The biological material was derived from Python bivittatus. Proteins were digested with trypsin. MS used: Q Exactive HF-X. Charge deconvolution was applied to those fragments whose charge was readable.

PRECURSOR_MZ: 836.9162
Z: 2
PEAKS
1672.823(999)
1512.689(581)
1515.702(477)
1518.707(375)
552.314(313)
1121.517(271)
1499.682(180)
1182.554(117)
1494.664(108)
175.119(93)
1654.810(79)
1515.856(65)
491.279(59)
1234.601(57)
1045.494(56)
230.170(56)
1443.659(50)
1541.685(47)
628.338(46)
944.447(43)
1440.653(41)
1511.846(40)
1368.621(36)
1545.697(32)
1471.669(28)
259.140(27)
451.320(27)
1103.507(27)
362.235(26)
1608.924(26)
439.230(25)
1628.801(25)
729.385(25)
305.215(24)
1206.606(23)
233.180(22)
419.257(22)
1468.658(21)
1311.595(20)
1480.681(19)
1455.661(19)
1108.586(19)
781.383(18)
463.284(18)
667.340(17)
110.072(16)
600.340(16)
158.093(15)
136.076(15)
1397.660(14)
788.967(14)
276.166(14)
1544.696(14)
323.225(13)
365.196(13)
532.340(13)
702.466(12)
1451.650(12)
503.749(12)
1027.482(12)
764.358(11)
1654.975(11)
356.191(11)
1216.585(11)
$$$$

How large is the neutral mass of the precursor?
1671.818 Da [(m/z − 1.00728) × 2].

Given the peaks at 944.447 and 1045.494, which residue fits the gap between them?
Taking the difference yields 101.047, in agreement with threonine (T), residue mass 101.048.

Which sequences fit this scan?
1) [TMTpro]-GEHTYNDLYTR: high

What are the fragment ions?
parent 1672.823; y4 552.314; b7 1121.517; y9 1182.554; y1 175.119; b2 491.279; b8 1234.601; y8 1045.494; b3 628.338; y7 944.447; y2-NH3 259.140; b7-H2O 1103.507; b1 362.235; y3 439.230; b4 729.385; tag ion 305.215; a8 1206.606; y10 1311.595; y6 781.383; a2 463.284; y5 667.340; imm. H 110.072; a3 600.340; y1-NH3 158.093; imm. Y 136.076; b9 1397.660; y2 276.166; b6^2 503.749; y8-H2O 1027.482; y6-NH3 764.358; b8-H2O 1216.585

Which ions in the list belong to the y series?
y1, y2, y3, y4, y5, y6, y7, y8, y9 and y10.

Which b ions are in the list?
b1, b2, b3, b4, b6, b7, b8 and b9.

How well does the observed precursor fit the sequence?
Calculation gives m/z 836.9161, hence an error of +0.1 ppm.

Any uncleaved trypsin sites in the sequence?
Zero.